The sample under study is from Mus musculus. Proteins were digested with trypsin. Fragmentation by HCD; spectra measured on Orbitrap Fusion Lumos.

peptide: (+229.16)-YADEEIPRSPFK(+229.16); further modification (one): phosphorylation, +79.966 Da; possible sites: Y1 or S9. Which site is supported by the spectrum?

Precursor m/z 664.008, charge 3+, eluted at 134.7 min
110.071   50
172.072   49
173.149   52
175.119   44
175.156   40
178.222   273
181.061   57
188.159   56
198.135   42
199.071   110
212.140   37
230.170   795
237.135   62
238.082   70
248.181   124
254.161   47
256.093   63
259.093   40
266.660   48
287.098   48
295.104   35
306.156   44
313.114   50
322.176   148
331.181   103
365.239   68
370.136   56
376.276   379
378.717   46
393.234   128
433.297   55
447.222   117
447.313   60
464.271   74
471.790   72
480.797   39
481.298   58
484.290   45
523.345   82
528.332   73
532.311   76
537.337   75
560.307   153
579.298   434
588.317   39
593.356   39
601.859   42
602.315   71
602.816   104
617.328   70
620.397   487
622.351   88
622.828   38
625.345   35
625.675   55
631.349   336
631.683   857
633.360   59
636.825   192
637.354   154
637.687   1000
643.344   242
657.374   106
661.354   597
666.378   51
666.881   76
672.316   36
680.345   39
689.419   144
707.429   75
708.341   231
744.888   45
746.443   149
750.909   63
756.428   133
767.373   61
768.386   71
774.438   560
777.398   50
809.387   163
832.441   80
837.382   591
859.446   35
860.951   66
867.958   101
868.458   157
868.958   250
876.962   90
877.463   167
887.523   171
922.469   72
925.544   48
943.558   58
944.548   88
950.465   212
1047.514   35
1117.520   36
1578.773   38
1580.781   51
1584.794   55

Compatible with b3 at 579.298, b4 at 708.341 and b5 at 837.382: S9. Not compatible: Y1. site: S9 | peptide: (+229.16)-YADEEIPRS(+79.97)PFK(+229.16).

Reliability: almost certain
Annotation: tag ion 230.170, a1 365.239, y1 376.276, b1 393.234, b2 464.271, y6-H3PO4++ 471.790, y2 523.345, y7-H3PO4++ 528.332, b3 579.298, b8++ 602.315, b8++ isotope 602.816, y3 620.397, p-H3PO4+++ 631.349, b9-H3PO4++ 636.825, y9-H3PO4++ 657.374, a4 680.345, y4-H3PO4 689.419, b4 708.341, a5 809.387, b5 837.382, a6 922.469, b6 950.465, b7 1047.514